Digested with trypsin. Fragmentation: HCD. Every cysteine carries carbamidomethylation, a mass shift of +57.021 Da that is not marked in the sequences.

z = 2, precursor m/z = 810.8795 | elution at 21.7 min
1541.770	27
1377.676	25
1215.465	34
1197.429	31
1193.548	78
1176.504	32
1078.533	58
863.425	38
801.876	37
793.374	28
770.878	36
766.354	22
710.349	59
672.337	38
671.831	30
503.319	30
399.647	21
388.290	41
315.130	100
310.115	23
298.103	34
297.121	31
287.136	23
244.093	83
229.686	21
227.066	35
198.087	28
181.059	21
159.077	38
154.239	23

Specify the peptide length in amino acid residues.
14 residues.

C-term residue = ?
That is lysine (K).

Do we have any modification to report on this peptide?
Negative.

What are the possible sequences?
{"QDALDNTNDMDLKK": 0.99}

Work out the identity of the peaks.
227.07 b2-NH3, 244.09 b2, 287.14 a3, 297.12 b3-H2O, 298.10 b3-NH3, 315.13 b3, 388.29 y3, 503.32 y4, 801.88 prec-H2O++, 863.43 y7, 1078.53 y9, 1176.50 y10-NH3, 1193.55 y10, 1215.47 b11-H2O, 1377.68 y12